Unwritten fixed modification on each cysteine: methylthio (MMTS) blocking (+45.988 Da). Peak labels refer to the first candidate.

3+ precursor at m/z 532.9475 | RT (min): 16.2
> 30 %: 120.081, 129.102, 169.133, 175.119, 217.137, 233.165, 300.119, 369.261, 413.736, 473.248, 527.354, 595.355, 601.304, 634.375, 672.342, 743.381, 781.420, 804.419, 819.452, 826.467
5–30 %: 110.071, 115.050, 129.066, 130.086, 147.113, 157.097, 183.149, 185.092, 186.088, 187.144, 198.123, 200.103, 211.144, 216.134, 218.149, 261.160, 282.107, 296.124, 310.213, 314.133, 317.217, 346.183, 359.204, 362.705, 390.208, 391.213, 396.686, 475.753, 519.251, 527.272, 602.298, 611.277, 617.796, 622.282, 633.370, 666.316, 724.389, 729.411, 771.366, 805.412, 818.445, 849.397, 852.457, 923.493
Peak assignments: 147.113 y1 +K | 218.149 y2 +A | 317.217 y3 +V | 527.354 y5 +PI | 729.411 y7 +SD | 826.467 y8 +P | 413.736 y8^2+ | 115.050 b2 +GG | 771.366 b8 | 129.102 y1-18 | 130.086 y1-17 | 527.272 precursor-17^3+ | 282.107 int. PSD-18 | 296.124 int. PSE-18 | 300.119 int. PSD | 310.213 int. PIV | 314.133 int. PSE
Suggested sequence: GGQSKPSEPSDPIVAK
Est. probability: 90%
Not ruled out: n/a
Molecular formula: C68H113N19O25
Theoretical neutral mass: 1595.8155 Da
Explained intensity: 34%
Source protein: LOW QUALITY PROTEIN: twitchin-like (LOC103512392, A0A3Q0IZK0)
Taxon: Diaphorina citri
Observed mass: 1595.821 Da

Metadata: Origin (species): Diaphorina citri. The digestion used trypsin. The data come from Q Exactive.